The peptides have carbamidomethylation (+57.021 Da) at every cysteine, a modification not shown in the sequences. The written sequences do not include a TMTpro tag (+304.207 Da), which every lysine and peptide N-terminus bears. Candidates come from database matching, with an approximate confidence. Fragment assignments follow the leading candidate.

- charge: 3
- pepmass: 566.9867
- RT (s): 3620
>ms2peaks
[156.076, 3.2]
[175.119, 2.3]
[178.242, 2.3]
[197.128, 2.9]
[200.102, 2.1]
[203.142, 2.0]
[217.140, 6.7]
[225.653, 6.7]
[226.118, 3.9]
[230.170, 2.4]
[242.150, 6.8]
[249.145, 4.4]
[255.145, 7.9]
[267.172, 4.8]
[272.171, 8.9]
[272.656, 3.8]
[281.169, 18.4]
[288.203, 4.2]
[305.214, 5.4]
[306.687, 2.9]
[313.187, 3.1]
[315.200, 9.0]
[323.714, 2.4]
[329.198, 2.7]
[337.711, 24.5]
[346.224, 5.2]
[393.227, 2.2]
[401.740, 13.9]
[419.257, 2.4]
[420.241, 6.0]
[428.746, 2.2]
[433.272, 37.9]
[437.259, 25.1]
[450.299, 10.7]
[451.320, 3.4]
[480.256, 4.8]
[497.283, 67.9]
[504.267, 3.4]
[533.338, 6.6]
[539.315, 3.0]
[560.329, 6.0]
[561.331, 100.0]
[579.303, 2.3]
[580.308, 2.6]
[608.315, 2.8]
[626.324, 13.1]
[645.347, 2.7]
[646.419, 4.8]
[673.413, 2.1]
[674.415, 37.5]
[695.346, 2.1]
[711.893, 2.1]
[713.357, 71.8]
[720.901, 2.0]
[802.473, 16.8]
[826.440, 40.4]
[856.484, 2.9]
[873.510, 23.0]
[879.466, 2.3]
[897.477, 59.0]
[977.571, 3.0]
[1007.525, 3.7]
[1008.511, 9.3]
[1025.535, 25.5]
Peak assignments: 175.119 [y1]; 200.102 [int. QA]; 226.118 [int. PQ]; 242.150 [int. QL]; 249.145 [y4²⁺]; 255.145 [y2-NH3]; 272.171 [y2]; 305.214 [whole tag]; 313.187 [int. LQA]; 433.272 [b1]; 480.256 [y4-NH3]; 497.283 [y4]; 504.267 [y9-H2O²⁺]; 533.338 [a2]; 561.331 [b2]; 608.315 [y5-H2O]; 626.324 [y5]; 646.419 [a3]; 674.415 [b3]; 695.346 [y6-H2O]; 713.357 [y6]; 802.473 [b4]; 826.440 [y7]; 856.484 [b5-NH3]; 873.510 [b5]; 879.466 [y8-H2O]; 897.477 [y8]; 1007.525 [y9-H2O]; 1008.511 [y9-NH3]; 1025.535 [y9]
Call: QQLQALSEPQPR, 99%
Mods: only the fixed ones
Monoisotopic mass: 1697.9385 Da
Mass error: -0.1 ppm
Explained intensity: 75%
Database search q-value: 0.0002
Source protein: Golgi membrane protein 1 (GOLM1, Q8NBJ4)

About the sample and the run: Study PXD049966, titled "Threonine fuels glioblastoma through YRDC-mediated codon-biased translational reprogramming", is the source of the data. Organism of origin: Homo sapiens. Recorded for this sample: strain: GSC456; material: glioblastoma stem cells; health: glioblastoma; fraction: 04. The digestion used trypsin. Run on Orbitrap Fusion Lumos, fragmented with HCD.